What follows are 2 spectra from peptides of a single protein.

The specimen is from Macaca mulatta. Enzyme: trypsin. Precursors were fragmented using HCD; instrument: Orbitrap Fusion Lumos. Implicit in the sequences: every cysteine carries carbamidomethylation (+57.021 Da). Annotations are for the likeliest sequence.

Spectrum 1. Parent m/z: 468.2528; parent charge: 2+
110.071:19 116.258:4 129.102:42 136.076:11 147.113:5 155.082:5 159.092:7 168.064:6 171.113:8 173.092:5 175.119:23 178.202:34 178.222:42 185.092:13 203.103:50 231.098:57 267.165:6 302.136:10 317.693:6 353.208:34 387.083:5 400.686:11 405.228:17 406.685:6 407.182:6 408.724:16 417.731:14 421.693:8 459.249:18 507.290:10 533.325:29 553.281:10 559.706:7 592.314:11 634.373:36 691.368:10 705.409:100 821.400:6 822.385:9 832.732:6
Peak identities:
int(AT-H2O): 155.082
int(AT): 173.092
y1: 175.119
a2: 203.103
b2: 231.098
y4 2+: 267.165
b3: 302.136
y5 2+: 317.693
y6 2+: 353.208
y3: 405.228
y7-H2O 2+: 408.724
y7 2+: 417.731
parent-H2O 2+: 459.249
y4: 533.325
y5: 634.373
y6: 705.409
Peptide matches:
* TEATKMVR: very high

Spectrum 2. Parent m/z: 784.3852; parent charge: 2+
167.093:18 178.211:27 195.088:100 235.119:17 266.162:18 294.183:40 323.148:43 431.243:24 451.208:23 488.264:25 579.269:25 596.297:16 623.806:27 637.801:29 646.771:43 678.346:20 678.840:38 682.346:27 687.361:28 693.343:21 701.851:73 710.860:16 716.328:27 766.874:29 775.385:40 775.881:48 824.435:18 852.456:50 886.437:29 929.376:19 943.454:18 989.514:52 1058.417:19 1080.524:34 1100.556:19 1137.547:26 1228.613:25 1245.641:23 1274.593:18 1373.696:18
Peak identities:
a2: 167.093
b2: 195.088
int(HK): 266.162
y2: 294.183
b3: 323.148
y3: 431.243
b4: 451.208
y4: 488.264
b5: 579.269
b12 2+: 637.801
y12-NH3 2+: 678.840
y6: 682.346
y12 2+: 687.361
b13-NH3 2+: 693.343
b13 2+: 701.851
b6: 716.328
parent-H2O 2+: 775.385
parent-NH3 2+: 775.881
y8: 852.456
b8: 886.437
b9: 943.454
y9: 989.514
b10: 1080.524
y10-NH3: 1100.556
b11: 1137.547
y11-NH3: 1228.613
y11: 1245.641
b12: 1274.593
y12: 1373.696
Peptide matches:
* GHQQQHGLGHGHKF: very high

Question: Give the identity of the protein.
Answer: Cystatin kininogen-type domain-containing protein (KNG1, G7MK69).

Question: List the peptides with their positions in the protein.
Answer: TEATKMVR (60-67), GHQQQHGLGHGHKF (464-477).

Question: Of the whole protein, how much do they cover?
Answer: 22 of its 644 residues (3%).